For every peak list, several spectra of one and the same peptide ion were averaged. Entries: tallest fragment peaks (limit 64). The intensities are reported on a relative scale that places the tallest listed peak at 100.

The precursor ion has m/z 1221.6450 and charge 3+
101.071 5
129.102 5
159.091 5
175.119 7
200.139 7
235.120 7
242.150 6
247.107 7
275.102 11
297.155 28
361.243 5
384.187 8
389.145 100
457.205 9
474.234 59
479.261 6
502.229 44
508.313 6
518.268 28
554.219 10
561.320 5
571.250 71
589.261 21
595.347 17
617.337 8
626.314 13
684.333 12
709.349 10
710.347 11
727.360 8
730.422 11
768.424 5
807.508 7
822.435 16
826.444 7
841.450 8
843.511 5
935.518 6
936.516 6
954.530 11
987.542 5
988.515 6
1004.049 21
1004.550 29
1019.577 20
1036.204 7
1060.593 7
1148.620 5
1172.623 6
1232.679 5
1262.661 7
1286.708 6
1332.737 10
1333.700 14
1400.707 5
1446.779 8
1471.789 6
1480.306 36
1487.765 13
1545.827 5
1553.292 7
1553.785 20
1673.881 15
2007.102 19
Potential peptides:
1. Q(pyro)YNISLPAQ(deam)SLETLIPHVQ(deam)VIANEPDLVSFLTK | medium
2. Q(pyro)YNISLPAQ(deam)SLETLIPHVQVIAN(deam)EPDLVSFLTK | very low
3. Q(pyro)YN(deam)ISLPAQ(deam)SLETLIPHVQVIANEPDLVSFLTK | very low
From protein: Adenosine deaminase (add, P22333)
Species: Escherichia coli
Interpreted peaks, assuming the first: y1-18 (129.102), internal PH (235.120), a2 (247.107), b2 (275.102), y3 (361.243), b3 (389.145), a4 (474.234), b4 (502.229), y4 (508.313), b5-18 (571.250), b5 (589.261), y5 (595.347), b6-18 (684.333), y7 (807.508), y18(2+) (1004.550), y9 (1019.577), y10 (1148.620), y22(2+) (1232.679), y11 (1262.661), y24(2+) (1332.737), y12 (1333.700), y13 (1446.779)

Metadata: Taxon: Escherichia coli. MS/MS fragmentation: HCD.